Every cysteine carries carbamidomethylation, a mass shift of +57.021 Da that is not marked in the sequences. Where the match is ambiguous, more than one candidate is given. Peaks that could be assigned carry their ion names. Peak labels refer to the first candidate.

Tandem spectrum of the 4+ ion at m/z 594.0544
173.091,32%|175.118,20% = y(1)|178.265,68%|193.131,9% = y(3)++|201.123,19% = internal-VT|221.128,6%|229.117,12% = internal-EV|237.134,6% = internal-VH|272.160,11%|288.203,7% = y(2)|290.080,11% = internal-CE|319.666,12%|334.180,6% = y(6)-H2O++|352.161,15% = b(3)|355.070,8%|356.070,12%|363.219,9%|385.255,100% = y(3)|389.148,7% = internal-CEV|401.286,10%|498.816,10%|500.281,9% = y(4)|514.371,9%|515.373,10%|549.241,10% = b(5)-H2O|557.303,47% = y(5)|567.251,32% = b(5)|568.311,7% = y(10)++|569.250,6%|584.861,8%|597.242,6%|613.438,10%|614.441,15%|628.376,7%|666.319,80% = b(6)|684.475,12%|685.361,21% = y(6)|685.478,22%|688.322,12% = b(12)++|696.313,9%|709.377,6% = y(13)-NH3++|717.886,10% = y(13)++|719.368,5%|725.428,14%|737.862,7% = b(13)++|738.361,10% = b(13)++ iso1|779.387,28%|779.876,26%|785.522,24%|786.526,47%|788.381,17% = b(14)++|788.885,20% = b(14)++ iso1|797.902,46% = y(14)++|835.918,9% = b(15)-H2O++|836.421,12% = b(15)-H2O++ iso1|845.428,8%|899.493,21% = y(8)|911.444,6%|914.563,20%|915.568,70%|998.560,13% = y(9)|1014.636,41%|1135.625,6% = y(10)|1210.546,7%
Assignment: DVHSQVICEVAHVTLQGDPLR
Confidence: 0.99
Modifications: only the fixed ones
Monoisotopic mass: 2372.1907 Da
Precursor error: -0.9 ppm
Order taken from the database: D1-H3, S4-Q5, E9-A11
Likely interfering peptide: TAVETAVLLLR (2+, m/z 593.36): b(2) 173.091, b(3) 272.160, y(3) 401.286, y(4) 514.371, y(5) 613.438, y(6) 684.475, y(7) 785.522, y(8) 914.563

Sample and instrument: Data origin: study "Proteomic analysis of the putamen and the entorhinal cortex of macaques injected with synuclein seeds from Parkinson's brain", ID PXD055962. Sample details: organism: Papio (baboon). For digestion, trypsin was used. The spectra come from Orbitrap Fusion Lumos, and fragmentation was by HCD.